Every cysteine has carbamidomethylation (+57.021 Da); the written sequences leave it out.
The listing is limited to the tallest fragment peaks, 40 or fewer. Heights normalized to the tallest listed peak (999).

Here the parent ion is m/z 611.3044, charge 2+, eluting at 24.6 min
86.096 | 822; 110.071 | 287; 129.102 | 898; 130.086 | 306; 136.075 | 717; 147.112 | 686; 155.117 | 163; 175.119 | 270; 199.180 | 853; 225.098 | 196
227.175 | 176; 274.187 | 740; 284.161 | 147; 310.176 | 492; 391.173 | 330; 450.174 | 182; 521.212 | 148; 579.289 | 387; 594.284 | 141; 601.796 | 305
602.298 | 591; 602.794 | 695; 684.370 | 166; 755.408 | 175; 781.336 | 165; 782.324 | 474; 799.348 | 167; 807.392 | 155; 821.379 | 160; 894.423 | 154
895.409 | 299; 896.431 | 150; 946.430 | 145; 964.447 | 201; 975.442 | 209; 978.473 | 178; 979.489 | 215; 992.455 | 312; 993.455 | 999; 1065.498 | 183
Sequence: QNSHAFNIYK (prob. 0.99)
Chemical formula: C55H80N16O16
Calculated monoisotopic mass: 1220.5938 Da
Explained intensity: 58%
Cleavages seen: 6 of 9
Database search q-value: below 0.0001
Source protein: CTP synthase (pyrG, A0A2A6EDT4)
Protein's organism: Prevotella intermedia
Observed mass: 1220.594 Da
Stretches of unproven order: Q1-N2, S3-H4, F6-N7
Fragment matches: 129.10 y1-H2O, 86.10 imm(L/I), 136.08 imm(Y), 602.79 precursor-NH3^2, 147.11 y1, 602.30 precursor-H2O^2, 310.18 y2, 782.32 b7-NH3, 391.17 b7-H2O^2, 130.09 y1-NH3, 895.41 b8-NH3, 110.07 imm(H), 979.49 y8, 225.10 b2-H2O, 450.17 b4-NH3, 755.41 y6, 799.35 b7, 684.37 y5, 781.34 b7-H2O, 894.42 b8-H2O, 521.21 b5-NH3

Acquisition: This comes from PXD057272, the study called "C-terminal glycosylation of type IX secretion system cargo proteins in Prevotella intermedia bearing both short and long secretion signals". The sample was obtained from Prevotella intermedia ATCC 25611 = DSM 20706. Conditions of this sample: strain: ATCC 25611; medium: brain-heart infusion and tryptic soy broth with hemin, vitamin K and cysteine; time: 24 h growth. The peptides come from proteins digested with trypsin. MS used: Orbitrap Fusion Lumos.